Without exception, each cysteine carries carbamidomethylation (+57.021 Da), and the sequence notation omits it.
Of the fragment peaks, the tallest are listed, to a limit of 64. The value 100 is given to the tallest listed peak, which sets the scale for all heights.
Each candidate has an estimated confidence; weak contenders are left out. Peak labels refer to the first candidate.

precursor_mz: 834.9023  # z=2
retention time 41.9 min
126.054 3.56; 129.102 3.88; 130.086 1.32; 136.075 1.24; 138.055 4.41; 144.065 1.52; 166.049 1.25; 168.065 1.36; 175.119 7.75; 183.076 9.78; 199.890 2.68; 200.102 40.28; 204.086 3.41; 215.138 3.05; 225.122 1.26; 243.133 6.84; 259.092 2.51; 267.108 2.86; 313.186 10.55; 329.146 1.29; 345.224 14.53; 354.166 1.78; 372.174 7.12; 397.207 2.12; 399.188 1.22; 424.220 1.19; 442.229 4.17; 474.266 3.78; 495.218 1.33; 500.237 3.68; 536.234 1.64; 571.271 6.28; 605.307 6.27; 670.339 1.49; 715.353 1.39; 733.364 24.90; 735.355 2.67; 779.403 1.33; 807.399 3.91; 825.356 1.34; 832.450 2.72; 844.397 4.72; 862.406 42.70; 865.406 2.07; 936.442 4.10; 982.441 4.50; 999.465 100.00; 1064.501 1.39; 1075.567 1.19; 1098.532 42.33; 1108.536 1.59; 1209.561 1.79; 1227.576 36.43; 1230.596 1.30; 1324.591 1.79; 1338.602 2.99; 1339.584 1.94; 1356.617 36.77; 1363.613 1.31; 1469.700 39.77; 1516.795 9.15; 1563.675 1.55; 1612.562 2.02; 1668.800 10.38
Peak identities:
ion	m/z
y1	175.119
b2-NH3	183.076
b2	200.102
internal LE-CO	215.138
internal LE-H2O	225.122
internal LE	243.133
internal EE	259.092
internal HE	267.108
b3	313.186
y3	345.224
internal LEE-H2O	354.166
internal LEE	372.174
b4-H2O	424.220
b4	442.229
y4	474.266
internal EEVH	495.218
y8^2+	500.237
b5	571.271
y5	605.307
b6	670.339
y6-H2O	715.353
y6	733.364
y12^2+	735.355
a7	779.403
b7	807.399
y7-H2O	844.397
y7	862.406
b8	936.442
y8-NH3	982.441
y8	999.465
b9	1064.501
y9	1098.532
y10-H2O	1209.561
y10	1227.576
b11	1324.591
y11-H2O	1338.602
y11-NH3	1339.584
y11	1356.617
y12	1469.700
parent	1668.800
Potential peptides:
#1 AQLEEVHEQMEGLR	very high
PTMs: none; Molecular formula: C69H113N21O25S; Theoretical neutral mass: 1667.7937 Da; Mass error: -2.2 ppm; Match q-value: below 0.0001; Precursor neutral mass: 1667.790 Da; Order not shown by the fragments: A1-Q2, G12-L13

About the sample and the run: In terms of species, the sample is from Schistosoma mansoni. Recorded for this sample: material: esophageal fragment of adult worm; time: adult, 45 days after mouse infection. Proteins were subjected to digestion with trypsin. MS/MS acquired on Q Exactive HF.